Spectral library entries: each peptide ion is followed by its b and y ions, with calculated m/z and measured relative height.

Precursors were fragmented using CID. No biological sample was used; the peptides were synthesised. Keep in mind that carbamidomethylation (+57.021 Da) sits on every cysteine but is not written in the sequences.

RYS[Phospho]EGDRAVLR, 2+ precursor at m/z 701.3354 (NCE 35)
	288.203(6.0) <y2>
	320.172(13.0) <b2>
	337.121(76.0) <b5 2+>
	387.271(5.0) <y3>
	393.733(2.0) <y7 2+>
	394.634(2.0) <b6 2+>
	458.309(18.0) <y4>
	472.685(6.0) <b7 2+>
	487.170(3.0) <b3>
	508.203(3.0) <b8 2+>
	541.753(3.0) <y9 2+>
	557.737(6.0) <b9 2+>
	614.410(100.0) <y5>
	616.213(19.0) <b4>
	623.285(27.0) <y10 2+>
	673.234(28.0) <b5>
	729.437(2.0) <y6>
	786.458(12.0) <y7>
	788.261(55.0) <b6>
	915.501(11.0) <y8>
	944.362(7.0) <b7>
	1015.399(3.0) <b8>
	1082.499(3.0) <y9>
	1114.468(2.0) <b9>
	1227.552(14.0) <b10>
	1245.562(9.0) <y10>

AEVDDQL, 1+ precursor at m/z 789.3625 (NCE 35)
	260.160(5.0) <y2>
	300.155(2.0) <b3>
	375.187(5.0) <y3>
	415.182(7.0) <b4>
	490.214(10.0) <y4>
	530.209(26.0) <b5>
	589.283(31.0) <y5>
	658.268(100.0) <b6>
	718.325(2.0) <y6>

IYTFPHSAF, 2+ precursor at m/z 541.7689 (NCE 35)
	166.086(3.0) <y1>
	277.155(34.0) <b2>
	378.202(14.0) <b3>
	403.695(4.0) <y7 2+>
	459.229(9.0) <b8 2+>
	461.214(3.0) <y4>
	485.227(2.0) <y8 2+>
	525.271(4.0) <b4>
	558.267(23.0) <y5>
	705.336(18.0) <y6>
	759.382(2.0) <b6>
	806.383(100.0) <y7>
	917.452(8.0) <b8>
	969.446(7.0) <y8>

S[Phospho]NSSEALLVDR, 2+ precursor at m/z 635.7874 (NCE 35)
	282.049(7.0) <b2>
	290.146(58.0) <y2>
	369.081(9.0) <b3>
	389.214(77.0) <y3>
	408.235(2.0) <y7 2+>
	451.751(7.0) <y8 2+>
	456.113(2.0) <b4>
	495.267(11.0) <y9 2+>
	502.298(100.0) <y4>
	552.288(4.0) <y10 2+>
	585.155(6.0) <b5>
	615.382(37.0) <y5>
	656.192(5.0) <b6>
	686.420(35.0) <y6>
	769.276(17.0) <b7>
	815.462(20.0) <y7>
	882.360(16.0) <b8>
	902.494(20.0) <y8>
	981.429(16.0) <b9>
	989.526(8.0) <y9>
	1096.456(4.0) <b10>

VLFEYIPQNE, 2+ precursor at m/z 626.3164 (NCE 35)
	262.103(2.0) <y2>
	487.215(100.0) <y4>
	489.271(4.0) <b4>
	600.299(12.0) <y5>
	652.334(10.0) <b5>
	763.362(4.0) <y6>
	765.418(87.0) <b6>
	990.529(4.0) <b8>

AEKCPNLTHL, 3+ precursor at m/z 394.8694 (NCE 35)
	132.102(31.6) <y1>
	201.087(21.1) <b2>
	329.182(57.9) <b3>
	347.698(10.5) <y6 2+>
	350.658(10.5) <b6 2+>
	370.208(15.8) <y3>
	483.293(26.3) <y4>
	491.761(100.0) <y8 2+>
	526.253(31.6) <b9 2+>
	556.282(31.6) <y9 2+>